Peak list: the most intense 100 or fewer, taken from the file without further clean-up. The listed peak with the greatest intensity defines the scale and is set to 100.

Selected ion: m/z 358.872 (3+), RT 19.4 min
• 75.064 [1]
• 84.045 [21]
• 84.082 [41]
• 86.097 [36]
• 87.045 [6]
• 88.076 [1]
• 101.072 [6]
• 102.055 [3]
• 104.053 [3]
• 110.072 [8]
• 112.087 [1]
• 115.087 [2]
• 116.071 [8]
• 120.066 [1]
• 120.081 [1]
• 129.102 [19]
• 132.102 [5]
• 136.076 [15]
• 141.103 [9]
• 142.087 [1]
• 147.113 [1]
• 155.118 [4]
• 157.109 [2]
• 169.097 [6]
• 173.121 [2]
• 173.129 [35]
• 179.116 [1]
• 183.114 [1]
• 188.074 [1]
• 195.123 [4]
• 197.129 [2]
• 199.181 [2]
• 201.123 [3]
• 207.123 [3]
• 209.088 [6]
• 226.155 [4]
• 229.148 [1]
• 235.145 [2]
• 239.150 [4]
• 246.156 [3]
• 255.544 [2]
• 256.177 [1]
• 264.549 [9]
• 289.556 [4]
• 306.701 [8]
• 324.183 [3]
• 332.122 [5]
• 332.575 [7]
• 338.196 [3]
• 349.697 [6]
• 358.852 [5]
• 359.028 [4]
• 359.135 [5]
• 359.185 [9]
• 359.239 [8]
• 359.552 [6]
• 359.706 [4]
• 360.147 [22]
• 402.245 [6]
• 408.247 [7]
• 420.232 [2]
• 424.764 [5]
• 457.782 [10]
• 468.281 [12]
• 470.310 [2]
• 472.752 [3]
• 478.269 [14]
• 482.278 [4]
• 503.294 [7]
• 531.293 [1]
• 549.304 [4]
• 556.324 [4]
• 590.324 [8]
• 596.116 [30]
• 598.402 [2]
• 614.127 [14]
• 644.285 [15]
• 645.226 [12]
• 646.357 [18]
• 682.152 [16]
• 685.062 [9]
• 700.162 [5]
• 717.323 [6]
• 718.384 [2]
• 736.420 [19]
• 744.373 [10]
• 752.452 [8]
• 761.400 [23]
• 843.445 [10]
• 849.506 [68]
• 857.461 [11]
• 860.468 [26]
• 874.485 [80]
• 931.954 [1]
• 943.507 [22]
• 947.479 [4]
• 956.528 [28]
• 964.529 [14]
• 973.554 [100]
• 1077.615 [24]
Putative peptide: TVRQSTRNL
Confidence: 99%
Modified residues: none; Share of listed intensity explained: 35%; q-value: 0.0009; From protein: Extracellular sulfatase Sulf-1 (SULF1, Q8IWU6); Protein's organism: Homo sapiens
Labelled peaks: 973.554 is y8; 874.485 is y7; 86.097 is imm L/I; 173.129 is a2; 956.528 is y8-NH3; 943.507 is b8; 84.045 is imm Q-NH3; 857.461 is y7-NH3; 590.324 is y5; 503.294 is y4; 101.072 is imm Q; 402.245 is y3; 132.102 is y1; 201.123 is b2; 718.384 is y6; 183.114 is b2-H2O; 112.087 is imm R-NH3; 179.116 is b3++

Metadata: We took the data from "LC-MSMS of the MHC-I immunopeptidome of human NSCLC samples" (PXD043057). organism=Homo sapiens. The sample: material: lung tumor tissue; clinical group: non-small cell lung carcinoma; extract: MHC class I immunoprecipitation (W6/32), eluted peptides. These are peptides measured without any protease digest. Recorded on orbitrap.